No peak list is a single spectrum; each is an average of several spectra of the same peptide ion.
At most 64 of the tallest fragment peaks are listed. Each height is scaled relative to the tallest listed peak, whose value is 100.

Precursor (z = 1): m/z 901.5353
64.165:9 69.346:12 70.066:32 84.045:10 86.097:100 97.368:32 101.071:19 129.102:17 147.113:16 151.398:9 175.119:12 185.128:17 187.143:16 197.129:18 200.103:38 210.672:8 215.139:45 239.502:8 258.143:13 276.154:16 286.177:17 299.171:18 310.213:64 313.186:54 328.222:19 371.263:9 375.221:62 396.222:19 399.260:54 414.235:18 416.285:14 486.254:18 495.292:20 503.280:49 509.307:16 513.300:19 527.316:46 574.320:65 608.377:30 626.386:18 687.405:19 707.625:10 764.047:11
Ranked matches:
1) LTLAQVEK (confident, 99%)
Chemical formula: C40H72N10O13 | Theoretical neutral mass: 900.5280 Da | Share of listed intensity explained: 74% | Backbone bonds with an ion: 6 of 7 | Organism: Escherichia coli
Assignments:
* 84.045 = imm E-H2O
* 86.097 = imm L/I
* 101.071 = imm Q
* 129.102 = y1-H2O+
* 147.113 = y1+
* 185.128 = internal LA
* 187.143 = a2+
* 200.103 = internal AQ
* 215.139 = b2+
* 258.143 = y2-H2O+
* 276.154 = y2+
* 286.177 = internal TLA
* 299.171 = internal AQV
* 313.186 = internal LAQ
* 328.222 = b3+
* 371.263 = a4+
* 375.221 = y3+
* 399.260 = b4+
* 414.235 = internal TLAQ
* 486.254 = y4-NH3+
* 503.280 = y4+
* 509.307 = b5-H2O+
* 527.316 = b5+
* 574.320 = y5+
* 608.377 = b6-H2O+
* 626.386 = b6+
* 687.405 = y6+

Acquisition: Source organism: Escherichia coli. The technique used to fragment the peptides was HCD.